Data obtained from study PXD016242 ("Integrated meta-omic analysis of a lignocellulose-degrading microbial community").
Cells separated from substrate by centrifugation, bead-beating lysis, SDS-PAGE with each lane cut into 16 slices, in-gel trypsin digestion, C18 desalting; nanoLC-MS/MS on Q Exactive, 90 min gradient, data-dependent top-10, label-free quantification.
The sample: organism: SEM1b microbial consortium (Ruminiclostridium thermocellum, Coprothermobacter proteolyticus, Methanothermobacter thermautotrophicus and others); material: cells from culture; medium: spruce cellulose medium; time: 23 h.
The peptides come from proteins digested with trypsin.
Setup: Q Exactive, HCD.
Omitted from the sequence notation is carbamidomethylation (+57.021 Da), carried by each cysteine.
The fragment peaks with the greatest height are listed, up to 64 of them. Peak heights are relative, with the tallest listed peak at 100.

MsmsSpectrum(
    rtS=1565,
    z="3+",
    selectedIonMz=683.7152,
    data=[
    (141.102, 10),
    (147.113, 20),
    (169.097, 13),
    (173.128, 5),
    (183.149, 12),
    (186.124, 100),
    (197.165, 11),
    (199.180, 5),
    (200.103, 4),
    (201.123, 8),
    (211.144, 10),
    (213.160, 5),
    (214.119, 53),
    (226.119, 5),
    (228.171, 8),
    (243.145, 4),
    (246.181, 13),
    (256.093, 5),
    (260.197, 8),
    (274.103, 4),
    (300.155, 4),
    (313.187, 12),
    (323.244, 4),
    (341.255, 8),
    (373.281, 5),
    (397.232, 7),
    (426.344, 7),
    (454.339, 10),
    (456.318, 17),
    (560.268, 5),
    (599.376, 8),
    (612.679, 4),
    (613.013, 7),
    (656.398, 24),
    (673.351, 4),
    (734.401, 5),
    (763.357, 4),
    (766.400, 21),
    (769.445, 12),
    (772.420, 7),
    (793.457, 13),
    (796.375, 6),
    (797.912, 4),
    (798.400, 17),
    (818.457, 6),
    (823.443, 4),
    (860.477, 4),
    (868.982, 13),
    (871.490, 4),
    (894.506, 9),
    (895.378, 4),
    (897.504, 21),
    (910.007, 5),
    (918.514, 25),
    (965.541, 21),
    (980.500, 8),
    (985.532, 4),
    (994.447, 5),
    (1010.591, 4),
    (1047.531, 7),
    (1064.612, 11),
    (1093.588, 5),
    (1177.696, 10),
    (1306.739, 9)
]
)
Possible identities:
1. NVVTSNKELVATHGPELLK (0.99)
Precursor mass error: -1.4 ppm
Share of listed intensity explained: 57%
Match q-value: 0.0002
Protein match: Homoserine dehydrogenase (Cthe_1376, A3DF79)
Measured neutral mass: 2048.124 Da
Residues the ladder does not order: N1-V2, S5-K7, P15-E16
Ion assignments: 147.113 = y1, 173.128 = int(VT-CO), 186.124 = a2, 201.123 = int(VT), 213.160 = int(LV), 214.119 = b2, 243.145 = int(NK), 260.197 = y2, 313.187 = b3, 373.281 = y3, 397.232 = y7²⁺, 599.376 = y5, 612.679 = y17³⁺, 613.013 = y17³⁺+i, 656.398 = y6, 793.457 = y7, 818.457 = y15²⁺, 868.982 = y16²⁺, 894.506 = y8, 910.007 = y17-NH3²⁺, 918.514 = y17²⁺, 965.541 = y9, 985.532 = b9, 1064.612 = y10, 1177.696 = y11, 1306.739 = y12